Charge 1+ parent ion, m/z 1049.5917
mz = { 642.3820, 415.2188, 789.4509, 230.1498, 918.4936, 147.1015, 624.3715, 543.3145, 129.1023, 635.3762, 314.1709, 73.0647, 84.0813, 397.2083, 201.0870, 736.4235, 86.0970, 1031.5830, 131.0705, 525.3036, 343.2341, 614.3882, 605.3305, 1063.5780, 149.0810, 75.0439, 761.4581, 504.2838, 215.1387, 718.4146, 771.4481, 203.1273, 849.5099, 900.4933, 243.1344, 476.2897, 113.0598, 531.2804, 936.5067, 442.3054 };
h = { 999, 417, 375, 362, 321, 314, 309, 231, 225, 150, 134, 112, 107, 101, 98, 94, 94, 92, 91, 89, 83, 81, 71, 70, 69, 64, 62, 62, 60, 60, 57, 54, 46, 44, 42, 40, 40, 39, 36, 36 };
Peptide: AELTKVFEI - very strong, 99%
Modified residues: none
Formula: C49H80N10O15
Error: +3.8 ppm
Matched intensity: 78%
Cleavages seen: 7 of 8
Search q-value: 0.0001
Residues the ladder does not order: A1-E2
Fragment ions: {"642.38": "b6", "415.22": "b4", "789.45": "b7", "230.15": "int TK", "918.49": "b8", "624.37": "b6-H2O", "543.31": "b5", "635.38": "y5", "314.17": "b3", "84.08": "imm. K-NH3", "397.21": "b4-H2O", "201.09": "b2", "736.42": "y6", "86.10": "imm. L/I", "1031.58": "p-H2O", "525.30": "b5-H2O", "343.23": "int LTK", "614.39": "a6", "761.46": "a7", "504.28": "int KVFE", "215.14": "int LT", "718.41": "y6-H2O", "849.51": "y7", "243.13": "y2-H2O", "476.29": "int TKVF", "442.31": "int LTKV"}

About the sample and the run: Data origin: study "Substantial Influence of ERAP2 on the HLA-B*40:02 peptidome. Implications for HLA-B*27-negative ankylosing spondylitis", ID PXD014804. The origin of the sample is Homo sapiens. The experiment did not involve protease digestion of the sample. Precursors were fragmented using HCD; instrument: Q Exactive.